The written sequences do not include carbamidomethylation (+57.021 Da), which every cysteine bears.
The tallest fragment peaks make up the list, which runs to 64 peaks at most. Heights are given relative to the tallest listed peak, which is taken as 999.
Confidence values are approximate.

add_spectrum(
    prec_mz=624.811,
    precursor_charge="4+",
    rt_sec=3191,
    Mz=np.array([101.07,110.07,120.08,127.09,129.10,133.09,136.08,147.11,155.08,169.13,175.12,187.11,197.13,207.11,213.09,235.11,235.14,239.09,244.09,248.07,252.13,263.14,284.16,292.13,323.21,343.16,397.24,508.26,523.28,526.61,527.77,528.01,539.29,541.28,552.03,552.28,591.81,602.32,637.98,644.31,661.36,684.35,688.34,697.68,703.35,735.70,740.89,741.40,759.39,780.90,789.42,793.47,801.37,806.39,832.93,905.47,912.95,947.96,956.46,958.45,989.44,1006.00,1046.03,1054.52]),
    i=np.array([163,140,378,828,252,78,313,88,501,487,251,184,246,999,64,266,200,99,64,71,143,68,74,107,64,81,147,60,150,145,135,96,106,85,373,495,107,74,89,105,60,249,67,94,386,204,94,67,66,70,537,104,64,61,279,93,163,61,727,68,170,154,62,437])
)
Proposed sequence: SFGPPVSCSPLGQHHDTTLFRR (high, 99%)
PTMs: only the fixed ones
Elemental formula: C109H166N34O32S
Monoisotopic mass: 2495.2128 Da
Share of listed intensity explained: 77%
Backbone bonds with an ion: 14 of 21
Precursor neutral mass: 2495.215 Da
Residues whose order the peaks leave open: S1-F2, G12-Q13, H15-D16, T17-R21
Fragment assignments:
101.07	imm(Q)
110.07	imm(H)
120.08	imm(F)
127.09	int GP-CO
155.08	int GP
169.13	int PV-CO
175.12	y1
187.11	int VS
197.13	int PV
207.11	a2
235.11	b2
248.07	int SC
252.13	int GPP
284.16	int PVS
292.13	b3
397.24	y6++
523.28	y8++
526.61	y13+++
552.03	y19++++
552.28	y19++++ isotope
591.81	y9++
637.98	y16+++
684.35	y11++
703.35	y18+++
735.70	y19+++
740.89	y12++
780.90	y13-NH3++
789.42	y13++
793.47	y6
832.93	y14++
912.95	y15++
956.46	y16++
1006.00	y17++
1054.52	y18++

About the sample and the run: Sample species: Homo sapiens. The sample: material: ejaculated spermatozoa. Enzymatic digestion was performed using trypsin. Precursor fragmentation: HCD.